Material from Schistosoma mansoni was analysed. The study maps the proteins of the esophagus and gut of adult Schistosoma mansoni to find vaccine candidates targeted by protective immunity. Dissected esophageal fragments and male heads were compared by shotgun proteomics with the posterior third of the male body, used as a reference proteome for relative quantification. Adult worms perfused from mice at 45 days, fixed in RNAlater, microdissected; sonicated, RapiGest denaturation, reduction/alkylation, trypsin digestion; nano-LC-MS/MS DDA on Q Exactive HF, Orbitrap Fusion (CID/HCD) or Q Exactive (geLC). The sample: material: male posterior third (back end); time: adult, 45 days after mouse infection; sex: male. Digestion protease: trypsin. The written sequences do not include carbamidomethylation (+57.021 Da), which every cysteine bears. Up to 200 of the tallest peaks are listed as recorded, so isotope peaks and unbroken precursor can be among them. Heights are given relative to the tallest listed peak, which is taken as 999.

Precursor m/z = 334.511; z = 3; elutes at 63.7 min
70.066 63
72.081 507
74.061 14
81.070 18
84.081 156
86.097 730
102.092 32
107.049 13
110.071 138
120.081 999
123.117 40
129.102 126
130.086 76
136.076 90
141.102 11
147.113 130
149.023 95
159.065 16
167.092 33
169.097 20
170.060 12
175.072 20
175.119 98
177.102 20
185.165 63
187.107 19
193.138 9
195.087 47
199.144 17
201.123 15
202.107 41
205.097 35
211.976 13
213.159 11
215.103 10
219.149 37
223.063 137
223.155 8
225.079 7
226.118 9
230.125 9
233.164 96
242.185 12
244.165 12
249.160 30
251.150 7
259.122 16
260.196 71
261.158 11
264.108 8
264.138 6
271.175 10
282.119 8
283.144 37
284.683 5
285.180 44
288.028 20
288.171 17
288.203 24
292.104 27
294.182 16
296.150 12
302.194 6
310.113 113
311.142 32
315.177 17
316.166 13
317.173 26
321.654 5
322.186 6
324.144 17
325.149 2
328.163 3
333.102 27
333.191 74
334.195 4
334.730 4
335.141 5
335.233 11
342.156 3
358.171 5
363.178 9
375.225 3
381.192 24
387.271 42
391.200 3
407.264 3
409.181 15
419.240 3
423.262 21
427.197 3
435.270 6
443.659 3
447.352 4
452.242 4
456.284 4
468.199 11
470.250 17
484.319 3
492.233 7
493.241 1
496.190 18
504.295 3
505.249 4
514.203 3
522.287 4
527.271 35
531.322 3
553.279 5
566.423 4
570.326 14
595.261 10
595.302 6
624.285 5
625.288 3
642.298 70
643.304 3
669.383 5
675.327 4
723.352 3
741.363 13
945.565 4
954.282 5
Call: FIVDGHWK
Reliability: firm
Close rivals: none found
Elemental formula: C49H68N12O11 | Monoisotopic mass: 1000.5131 Da | Explained intensity: 68% | Cleavages seen: 5 of 7 | Measured neutral mass: 1000.511 Da | Order not shown by the fragments: F1-I2, H6-W7
Peak identities:
Imm-V 72.08
y1++ 74.06
Imm-K-NH3 84.08
Imm-L/I 86.10
Imm-H 110.07
Imm-F 120.08
y1-H2O+ 129.10
y1-NH3+ 130.09
y1+ 147.11
int GH-CO 167.09
int IV-CO 185.17
int VD-CO 187.11
int GH 195.09
int IV 213.16
int VD 215.10
a2+ 233.16
b2+ 261.16
y4++ 264.14
int HW-CO 296.15
int DGH 310.11
y2-NH3+ 316.17
y5++ 321.65
int HW 324.14
int HW isotope 325.15
int VDGH 409.18
y3-H2O+ 452.24
y3+ 470.25
int DGHW 496.19
y4+ 527.27
y5-H2O+ 624.29
y5-H2O+ isotope 625.29
y5+ 642.30
y5+ isotope 643.30
y6-H2O+ 723.35
y6+ 741.36